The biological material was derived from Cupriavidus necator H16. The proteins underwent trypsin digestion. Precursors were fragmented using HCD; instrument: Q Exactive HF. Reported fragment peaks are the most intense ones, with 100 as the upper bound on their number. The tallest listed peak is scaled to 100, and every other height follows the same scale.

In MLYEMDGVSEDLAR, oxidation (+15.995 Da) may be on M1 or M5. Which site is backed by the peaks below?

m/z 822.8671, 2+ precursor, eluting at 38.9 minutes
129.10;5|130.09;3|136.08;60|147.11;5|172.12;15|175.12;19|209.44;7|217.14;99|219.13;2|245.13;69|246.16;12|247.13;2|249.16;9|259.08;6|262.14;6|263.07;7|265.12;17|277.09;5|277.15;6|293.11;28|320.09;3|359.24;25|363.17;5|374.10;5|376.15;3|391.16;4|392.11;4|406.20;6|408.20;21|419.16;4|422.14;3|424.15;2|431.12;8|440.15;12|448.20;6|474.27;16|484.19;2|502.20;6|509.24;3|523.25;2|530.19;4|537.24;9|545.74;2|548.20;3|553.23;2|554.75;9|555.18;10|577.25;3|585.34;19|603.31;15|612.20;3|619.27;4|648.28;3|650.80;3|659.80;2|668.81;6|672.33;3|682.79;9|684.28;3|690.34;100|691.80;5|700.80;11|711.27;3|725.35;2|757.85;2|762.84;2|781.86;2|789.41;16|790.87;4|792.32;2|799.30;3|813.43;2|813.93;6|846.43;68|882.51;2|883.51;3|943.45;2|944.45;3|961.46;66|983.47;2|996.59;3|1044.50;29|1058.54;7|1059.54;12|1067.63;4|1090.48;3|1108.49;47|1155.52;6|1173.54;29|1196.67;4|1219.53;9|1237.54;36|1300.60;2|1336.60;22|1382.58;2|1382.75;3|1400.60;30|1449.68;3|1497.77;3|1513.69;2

Evidence: b2 at 245.13, y10 at 1108.49 and y11 at 1237.54. Fits M5. Does not fit M1. MLYEM(+15.99)DGVSEDLAR, with M5 as the site.

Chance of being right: 0.99
Marked peaks:
- immonium Y, 136.08
- y1, 175.12
- a2, 217.14
- b2, 245.13
- y2, 246.16
- internal LY-CO, 249.16
- internal EM(+15.99)-H2O, 259.08
- internal M(+15.99)D, 263.07
- internal YE-CO, 265.12
- internal EM(+15.99), 277.09
- internal LY, 277.15
- internal YE, 293.11
- internal M(+15.99)DG, 320.09
- y3, 359.24
- internal EM(+15.99)D-H2O, 374.10
- internal EM(+15.99)D, 392.11
- internal LYE, 406.20
- b3, 408.20
- internal M(+15.99)DGV, 419.16
- internal YEM(+15.99)-H2O, 422.14
- internal YEM(+15.99), 440.15
- y4, 474.27
- a4, 509.24
- b4, 537.24
- y10-H2O++, 545.74
- internal LYEM(+15.99), 553.23
- y10++, 554.75
- internal YEM(+15.99)D, 555.18
- y5, 603.31
- y11++, 619.27
- y12-CH4SO++, 668.81
- y6-H2O, 672.33
- b5, 684.28
- y6, 690.34
- y12-H2O++, 691.80
- y12++, 700.80
- y7, 789.41
- b7-CH4SO, 792.32
- b6, 799.30
- y8, 846.43
- y9-H2O, 943.45
- y9, 961.46
- y10-CH4SO, 1044.50
- y10-H2O, 1090.48
- y10, 1108.49
- y11-CH4SO, 1173.54
- y11-H2O, 1219.53
- y11, 1237.54
- y12-CH4SO, 1336.60
- y12-H2O, 1382.58
- y12, 1400.60
- y13-CH4SO, 1449.68
- y13, 1513.69